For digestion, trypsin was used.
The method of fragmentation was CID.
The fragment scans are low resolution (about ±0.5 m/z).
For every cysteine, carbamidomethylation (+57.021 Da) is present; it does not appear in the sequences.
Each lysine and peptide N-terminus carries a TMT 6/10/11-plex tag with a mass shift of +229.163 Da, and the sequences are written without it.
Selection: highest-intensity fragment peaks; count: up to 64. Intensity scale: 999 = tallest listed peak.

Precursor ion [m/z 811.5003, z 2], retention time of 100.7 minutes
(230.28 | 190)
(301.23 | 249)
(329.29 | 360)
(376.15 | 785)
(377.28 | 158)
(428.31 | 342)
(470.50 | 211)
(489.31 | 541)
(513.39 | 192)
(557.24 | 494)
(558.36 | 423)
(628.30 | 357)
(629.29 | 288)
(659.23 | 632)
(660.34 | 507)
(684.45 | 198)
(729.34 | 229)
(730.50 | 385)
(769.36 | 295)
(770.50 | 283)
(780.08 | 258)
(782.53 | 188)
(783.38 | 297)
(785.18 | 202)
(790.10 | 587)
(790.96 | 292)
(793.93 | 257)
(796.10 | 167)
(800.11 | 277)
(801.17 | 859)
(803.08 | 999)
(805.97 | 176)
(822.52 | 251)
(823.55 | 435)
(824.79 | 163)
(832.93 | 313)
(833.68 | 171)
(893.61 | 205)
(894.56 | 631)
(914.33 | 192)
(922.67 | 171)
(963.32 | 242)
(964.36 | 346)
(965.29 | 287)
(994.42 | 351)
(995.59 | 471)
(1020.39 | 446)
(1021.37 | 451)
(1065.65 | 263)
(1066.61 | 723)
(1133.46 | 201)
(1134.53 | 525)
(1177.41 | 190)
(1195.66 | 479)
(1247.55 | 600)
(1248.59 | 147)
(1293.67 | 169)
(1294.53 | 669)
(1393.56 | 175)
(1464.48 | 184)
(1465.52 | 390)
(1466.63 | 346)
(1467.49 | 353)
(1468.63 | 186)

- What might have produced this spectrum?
  VVEATAYGLIK, almost certain, 99%

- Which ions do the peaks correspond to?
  {"a1": 301.23, "b1": 329.29, "y1": 376.15, "y1 13C": 377.28, "b2": 428.31, "y2": 489.31, "b3": 557.24, "b4": 628.30, "y4": 659.23, "b5": 729.34, "y5": 822.52, "y6": 893.61, "b7": 963.32, "y7": 994.42, "b8": 1020.39, "y8": 1065.65, "b9": 1133.46, "y10": 1293.67}

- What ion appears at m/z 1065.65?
  The peak at m/z 1065.65 is the ion y8, which here means the last 8 residues (ATAYGLIK), charge 1+.

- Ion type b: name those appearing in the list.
  b1, b2, b3, b4, b5, b7, b8 and b9.